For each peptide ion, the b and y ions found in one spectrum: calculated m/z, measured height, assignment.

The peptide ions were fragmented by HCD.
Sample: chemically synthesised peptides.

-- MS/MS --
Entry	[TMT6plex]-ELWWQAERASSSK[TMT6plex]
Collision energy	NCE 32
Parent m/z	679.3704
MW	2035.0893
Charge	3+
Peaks
359.2128   81 <b1>
376.2757   41 <y1>
432.7587   100 <y6++>
463.3078   30 <y2>
472.2969   55 <b2>
497.2800   8 <y7++>
532.7985   19 <y8++>
550.3398   48 <y3>
596.8278   20 <y9++>
637.3718   79 <y4>
658.3762   91 <b3>
664.8511   73 <b8++>
689.8674   48 <y10++>
700.3696   8 <b9++>
708.4089   79 <y5>
743.8857   7 <b10++>
782.9071   63 <y11++>
787.4017   7 <b11++>
839.4492   69 <y12++>
844.4555   34 <b4>
972.5141   22 <b5>
1043.5511   13 <b6>

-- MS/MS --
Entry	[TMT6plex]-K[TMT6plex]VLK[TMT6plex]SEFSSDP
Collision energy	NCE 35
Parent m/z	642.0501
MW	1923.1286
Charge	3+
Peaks
116.0706   95 <y1>
231.0975   32 <y2>
294.2177   16 <b1++>
343.7519   11 <b2++>
400.2939   11 <b3++>
578.9229   16 <b4++>
587.4281   11 <b1>
622.4389   5 <b5++>
686.9602   37 <b6++>
760.4944   21 <b7++>
804.0104   21 <b8++>
847.5264   16 <b9++>
905.0399   100 <b10++>

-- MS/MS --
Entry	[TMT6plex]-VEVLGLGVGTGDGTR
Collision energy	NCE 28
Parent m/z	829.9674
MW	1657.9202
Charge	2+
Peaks
175.1190   9 <y1>
329.2386   27 <b1>
333.1881   100 <y3>
448.2150   2 <y4>
458.2812   30 <b2>
505.2365   3 <y5>
557.3496   25 <b3>
606.2842   2 <y6>
663.3057   8 <y7>
670.4337   32 <b4>
727.4551   10 <b5>
762.3741   4 <y8>
819.3955   19 <y9>
840.5392   22 <b6>
897.5607   9 <b7>
932.4796   4 <y10>
989.5010   24 <y11>
996.6291   13 <b8>
1053.6505   5 <b9>
1102.5851   16 <y12>
1154.6982   4 <b10>
1201.6536   11 <y13>
1326.7467   36 <b12>
1330.6962   19 <y14>
1484.8158   2 <b14>